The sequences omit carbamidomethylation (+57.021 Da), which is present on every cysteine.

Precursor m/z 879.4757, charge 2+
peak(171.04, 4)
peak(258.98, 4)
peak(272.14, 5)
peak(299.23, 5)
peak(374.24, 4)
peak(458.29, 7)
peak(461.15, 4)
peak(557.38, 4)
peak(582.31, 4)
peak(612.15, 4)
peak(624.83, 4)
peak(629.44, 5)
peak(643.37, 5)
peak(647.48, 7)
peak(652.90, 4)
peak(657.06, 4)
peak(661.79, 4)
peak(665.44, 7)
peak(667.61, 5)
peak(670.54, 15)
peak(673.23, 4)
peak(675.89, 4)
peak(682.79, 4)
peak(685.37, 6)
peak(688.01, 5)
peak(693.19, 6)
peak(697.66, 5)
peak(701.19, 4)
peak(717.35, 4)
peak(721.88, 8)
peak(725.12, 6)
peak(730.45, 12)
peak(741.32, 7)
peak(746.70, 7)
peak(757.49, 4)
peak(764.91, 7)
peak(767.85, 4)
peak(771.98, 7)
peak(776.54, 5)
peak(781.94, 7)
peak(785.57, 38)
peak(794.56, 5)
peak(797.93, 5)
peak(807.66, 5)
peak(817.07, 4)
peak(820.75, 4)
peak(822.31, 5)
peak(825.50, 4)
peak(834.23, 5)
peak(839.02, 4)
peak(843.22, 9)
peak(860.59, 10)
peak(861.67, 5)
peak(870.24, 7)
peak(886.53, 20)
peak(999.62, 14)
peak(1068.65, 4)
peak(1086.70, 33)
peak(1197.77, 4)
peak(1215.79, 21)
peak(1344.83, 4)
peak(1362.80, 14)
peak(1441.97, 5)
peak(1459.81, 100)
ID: AVQPFESLTDLVSVPR (0.99)
Mods: none | Elemental formula: C79H128N20O25 | Calculated monoisotopic mass: 1756.9359 Da | Precursor mass error: +0.5 ppm | Intensity explained: 58% | Neutral mass: 1756.937 Da | Stretches of unproven order: A1-V2, S13-V14, P15-R16
Ions assigned:
peak(171.04, 4) (b(2))
peak(258.98, 4) (none)
peak(272.14, 5) (y(2))
peak(299.23, 5) (b(3))
peak(374.24, 4) (none)
peak(458.29, 7) (y(4))
peak(461.15, 4) (none)
peak(557.38, 4) (y(5))
peak(582.31, 4) (none)
peak(612.15, 4) (none)
peak(624.83, 4) (none)
peak(629.44, 5) (none)
peak(643.37, 5) (none)
peak(647.48, 7) (none)
peak(652.90, 4) (none)
peak(657.06, 4) (none)
peak(661.79, 4) (none)
peak(665.44, 7) (none)
peak(667.61, 5) (none)
peak(670.54, 15) (y(6))
peak(673.23, 4) (none)
peak(675.89, 4) (none)
peak(682.79, 4) (none)
peak(685.37, 6) (none)
peak(688.01, 5) (none)
peak(693.19, 6) (none)
peak(697.66, 5) (none)
peak(701.19, 4) (none)
peak(717.35, 4) (none)
peak(721.88, 8) (y(13)-H2O++ or y(13)-NH3++)
peak(725.12, 6) (none)
peak(730.45, 12) (y(13)++)
peak(741.32, 7) (none)
peak(746.70, 7) (none)
peak(757.49, 4) (none)
peak(764.91, 7) (none)
peak(767.85, 4) (none)
peak(771.98, 7) (none)
peak(776.54, 5) (none)
peak(781.94, 7) (none)
peak(785.57, 38) (y(7))
peak(794.56, 5) (y(14)++)
peak(797.93, 5) (none)
peak(807.66, 5) (none)
peak(817.07, 4) (none)
peak(820.75, 4) (none)
peak(822.31, 5) (none)
peak(825.50, 4) (none)
peak(834.23, 5) (none)
peak(839.02, 4) (none)
peak(843.22, 9) (none)
peak(860.59, 10) (none)
peak(861.67, 5) (none)
peak(870.24, 7) (none)
peak(886.53, 20) (y(8))
peak(999.62, 14) (y(9))
peak(1068.65, 4) (y(10)-H2O)
peak(1086.70, 33) (y(10))
peak(1197.77, 4) (y(11)-H2O)
peak(1215.79, 21) (y(11))
peak(1344.83, 4) (y(12)-H2O)
peak(1362.80, 14) (y(12))
peak(1441.97, 5) (none)
peak(1459.81, 100) (y(13))

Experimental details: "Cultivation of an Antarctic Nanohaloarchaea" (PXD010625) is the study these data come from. Sample details: run type: fraction series; organism: Candidatus Nanohaloarchaeum antarcticus with Halorubrum lacusprofundi (enrichment co-culture); material: cells (whole cell protein extract); extract: SDS-PAGE gel slice, in-gel trypsin digest; fraction: gel slice 95-175 kDa. The peptides come from proteins digested with trypsin. Instrument for these spectra: Orbitrap Fusion Lumos. Expect fragment mass errors of up to 0.5 m/z.